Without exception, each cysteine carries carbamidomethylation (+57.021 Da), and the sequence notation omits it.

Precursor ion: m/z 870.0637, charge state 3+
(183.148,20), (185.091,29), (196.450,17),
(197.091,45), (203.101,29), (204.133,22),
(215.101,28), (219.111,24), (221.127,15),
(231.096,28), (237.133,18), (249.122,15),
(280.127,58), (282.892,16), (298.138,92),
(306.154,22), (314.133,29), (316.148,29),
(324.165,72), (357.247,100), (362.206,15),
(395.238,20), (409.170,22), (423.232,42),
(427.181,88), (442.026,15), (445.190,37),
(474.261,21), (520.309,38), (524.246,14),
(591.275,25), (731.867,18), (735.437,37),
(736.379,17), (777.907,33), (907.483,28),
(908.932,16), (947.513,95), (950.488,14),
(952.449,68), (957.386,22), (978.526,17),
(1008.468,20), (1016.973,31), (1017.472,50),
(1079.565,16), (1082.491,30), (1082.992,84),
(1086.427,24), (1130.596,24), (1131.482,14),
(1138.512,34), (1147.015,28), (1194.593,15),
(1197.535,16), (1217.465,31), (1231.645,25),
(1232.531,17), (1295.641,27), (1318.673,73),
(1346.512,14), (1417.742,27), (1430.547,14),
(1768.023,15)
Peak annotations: y(3) +PLK (357.247), y(4) +Y (520.309), y(6) +SK (735.437), y(8) +PD (947.513), y(8)^2 (474.261), y(17)^2 (908.932), y(18)^2 +S (952.449), y(19)^2 +E (1016.973), y(20)^2 +M (1082.491), y(21)^2 +E (1147.015), y(22)^2 +T (1197.535), b(2) +(+42.01)-AT (215.101), b(3) +T (316.148), b(4) +E (445.190), b(2)-H2O (197.091), b(3)-H2O (298.138), b(4)-H2O (427.181), TT-H2O internal (185.091), TT internal (203.101), TE internal (231.096), PDSKY internal (591.275), y(19)^2 13C (1017.472)
Top hit: (+42.01)-ATTEMESGSSDHGTLDPDSKYPLK
Certainty: probable
Modified residues: acetylation on the N-terminus; Molecular formula: C109H170N28O44S; Monoisotopic mass: 2607.1646 Da; Matched intensity: 47%; Bond coverage: 10 of 23; Observed mass: 2607.169 Da
Another precursor seems to contribute: VSHVSTGGGASLELLEGK/2 at m/z 870.96, with y(2) (204.133), b(3) (324.165), b(4) (423.232), y(12) (1130.596), y(13) (1231.645), y(14) (1318.673), y(15) (1417.742)

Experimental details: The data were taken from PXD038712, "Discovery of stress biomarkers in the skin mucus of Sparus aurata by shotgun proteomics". Sample from Sparus aurata. Recorded for this sample: material: skin mucus; treatment: repeated net-handling. The enzyme used for digestion was trypsin. Acquisition instrument: Q Exactive.